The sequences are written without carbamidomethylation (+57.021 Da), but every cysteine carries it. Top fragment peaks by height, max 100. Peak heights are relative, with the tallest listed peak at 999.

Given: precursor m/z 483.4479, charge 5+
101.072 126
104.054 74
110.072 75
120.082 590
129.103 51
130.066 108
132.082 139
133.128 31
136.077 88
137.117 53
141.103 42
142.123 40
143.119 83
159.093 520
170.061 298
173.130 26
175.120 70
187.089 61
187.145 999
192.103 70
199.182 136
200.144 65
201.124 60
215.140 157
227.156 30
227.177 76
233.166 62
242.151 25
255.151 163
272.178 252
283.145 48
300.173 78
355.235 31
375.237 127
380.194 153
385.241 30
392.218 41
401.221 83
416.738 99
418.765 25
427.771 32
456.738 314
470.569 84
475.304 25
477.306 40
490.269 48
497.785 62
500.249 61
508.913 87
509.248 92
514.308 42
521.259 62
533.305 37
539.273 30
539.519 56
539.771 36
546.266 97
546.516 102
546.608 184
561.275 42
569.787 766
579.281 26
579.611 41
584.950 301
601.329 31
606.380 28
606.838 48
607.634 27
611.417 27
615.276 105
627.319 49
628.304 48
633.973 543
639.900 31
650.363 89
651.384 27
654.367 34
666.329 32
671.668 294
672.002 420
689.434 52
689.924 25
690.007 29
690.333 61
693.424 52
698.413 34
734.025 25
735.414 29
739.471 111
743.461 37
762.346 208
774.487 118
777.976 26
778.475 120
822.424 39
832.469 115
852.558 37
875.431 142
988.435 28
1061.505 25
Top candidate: TLWLFDIDRDPEERHDLSR (confidence 99%)
Mods: none
Molecular formula: C106H161N31O34
Calculated monoisotopic mass: 2412.1822 Da
Precursor mass error: +8.6 ppm
Intensity explained: 60%
Bonds covered: 15 of 18
Protein match: Arylsulfatase B (ARSB, P15848)
Location: 471-489
Neutral mass: 2412.203 Da
Explained peaks:
187.145	a(2)
569.787	y(9)++
120.082	F immonium
633.973	y(15)+++
159.093	W immonium
672.002	y(16)+++ M+1
456.738	y(7)++
584.950	y(14)+++
671.668	y(16)+++
272.178	int. LW-CO
546.608	y(13)+++
215.140	b(2)
380.194	y(9)+++
375.237	y(3)
509.248	y(12)+++ M+1
508.913	y(12)+++
470.569	y(11)+++
401.221	b(3)
300.173	int. LW
110.072	H immonium
175.120	y(1)
521.259	y(8)++
500.249	int. DIDR
201.124	int. LS
627.319	y(5)
490.269	y(4)
514.308	b(4)
561.275	y(9)-NH3++
392.218	y(6)++
173.130	int. LS-CO

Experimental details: The material is from Homo sapiens. Sample conditions: extract: whole proteome; method: triplex SILAC (light/medium/heavy), basic reversed-phase fractionation, Q Exactive; silac mix: light DMSO, medium lenalidomide 1 uM, heavy lenalidomide 10 uM; fraction: 15. Proteins were digested with trypsin. Fragmentation | HCD.